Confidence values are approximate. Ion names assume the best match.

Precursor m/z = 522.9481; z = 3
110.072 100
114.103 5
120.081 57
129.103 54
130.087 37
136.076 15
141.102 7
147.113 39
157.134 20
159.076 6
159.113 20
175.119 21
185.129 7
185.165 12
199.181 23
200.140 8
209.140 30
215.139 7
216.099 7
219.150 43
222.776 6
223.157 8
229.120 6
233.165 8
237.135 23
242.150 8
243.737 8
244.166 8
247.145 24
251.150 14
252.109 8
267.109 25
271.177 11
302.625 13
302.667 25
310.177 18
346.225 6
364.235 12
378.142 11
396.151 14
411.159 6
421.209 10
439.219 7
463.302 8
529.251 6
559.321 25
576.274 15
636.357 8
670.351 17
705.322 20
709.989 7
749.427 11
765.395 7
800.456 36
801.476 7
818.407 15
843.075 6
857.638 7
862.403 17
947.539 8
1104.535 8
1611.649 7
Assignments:
imm(H) 110.072
y1-H2O+ 129.103
y1-NH3+ 130.087
imm(Y) 136.076
y1+ 147.113
a2+ 199.181
y2+ 310.177
b3-H2O+ 346.225
b3+ 364.235
int(EHE-H2O) 378.142
int(EHE) 396.151
y3-H2O+ 421.209
y3+ 439.219
b4+ 463.302
y4+ 576.274
y5+ 705.322
b7+ 749.427
y6+ 818.407
y9+ 1104.535
Proposed peptide: LLHVSQAIEHEYK
Confidence: high
Modified residues: none
Share of listed intensity explained: 41%
Bond coverage: 8 of 12
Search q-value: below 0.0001
Species: Echinococcus multilocularis
Measured neutral mass: 1565.822 Da

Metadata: Taxon: Echinococcus multilocularis. Conditions of this sample: material: metacestode vesicle tissue; method: nanoLC C18, Q Exactive, data-dependent label-free. Peptides were produced with trypsin as the protease. The method of fragmentation was HCD.